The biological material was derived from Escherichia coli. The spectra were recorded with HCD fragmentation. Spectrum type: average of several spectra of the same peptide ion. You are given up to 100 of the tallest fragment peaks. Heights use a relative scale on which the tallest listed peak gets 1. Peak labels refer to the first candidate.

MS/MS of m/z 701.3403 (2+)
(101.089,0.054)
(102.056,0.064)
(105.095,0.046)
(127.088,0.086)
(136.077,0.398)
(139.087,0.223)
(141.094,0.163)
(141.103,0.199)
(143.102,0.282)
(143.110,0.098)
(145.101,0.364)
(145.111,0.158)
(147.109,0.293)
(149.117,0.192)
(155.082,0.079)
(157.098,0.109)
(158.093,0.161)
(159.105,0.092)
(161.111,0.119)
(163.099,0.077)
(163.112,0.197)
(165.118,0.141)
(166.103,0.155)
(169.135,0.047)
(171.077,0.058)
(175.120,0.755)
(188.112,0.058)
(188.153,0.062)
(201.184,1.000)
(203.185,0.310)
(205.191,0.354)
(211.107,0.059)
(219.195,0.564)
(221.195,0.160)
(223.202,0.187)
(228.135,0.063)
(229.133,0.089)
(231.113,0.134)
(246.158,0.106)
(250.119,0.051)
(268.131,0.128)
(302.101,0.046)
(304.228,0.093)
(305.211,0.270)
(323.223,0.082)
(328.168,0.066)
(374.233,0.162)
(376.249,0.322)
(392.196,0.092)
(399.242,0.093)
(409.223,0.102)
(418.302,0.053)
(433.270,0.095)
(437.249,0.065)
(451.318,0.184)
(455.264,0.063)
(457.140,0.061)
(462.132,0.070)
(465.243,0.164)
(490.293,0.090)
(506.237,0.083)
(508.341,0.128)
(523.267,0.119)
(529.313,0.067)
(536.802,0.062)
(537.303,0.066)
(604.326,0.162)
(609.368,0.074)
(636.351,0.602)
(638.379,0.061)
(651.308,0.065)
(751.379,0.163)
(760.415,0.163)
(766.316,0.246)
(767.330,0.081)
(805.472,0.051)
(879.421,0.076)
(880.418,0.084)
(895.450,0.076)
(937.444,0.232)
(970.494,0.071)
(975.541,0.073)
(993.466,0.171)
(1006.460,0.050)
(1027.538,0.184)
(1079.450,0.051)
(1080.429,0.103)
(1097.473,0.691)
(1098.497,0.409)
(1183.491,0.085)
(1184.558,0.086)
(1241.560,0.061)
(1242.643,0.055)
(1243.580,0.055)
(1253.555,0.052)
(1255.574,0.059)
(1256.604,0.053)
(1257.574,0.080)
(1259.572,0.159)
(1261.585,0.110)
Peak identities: 175.120 y1 +R, 246.158 y2 +A, 409.223 y3 +Y, 523.267 y4 +N, 636.351 y5 +L, 751.379 y6 +D, 880.418 y7 +E, 937.444 y8 +G, 465.243 b1 +[+304.2054]-C[+57.0215], 651.308 b3 +GE, 879.421 b5 +DL, 993.466 b6 +N, 158.093 y1-NH3, 229.133 y2-NH3, 392.196 y3-NH3, 506.237 y4-NH3, 437.249 a1, 302.101 int. GED, 102.056 imm E, 136.077 imm Y, 305.211 tag ion
Leading candidate: [+304.2054]-C[+57.0215]GEDLNYAR
Match probability: 99%
Modified residues: an iTRAQ 8-plex tag on the N-terminus and carbamidomethylation on C1
Elemental formula: C51[13C]7H92N17[15N]O20S
Explained intensity: 25%
Protein's organism: Escherichia coli
Order taken from the database: none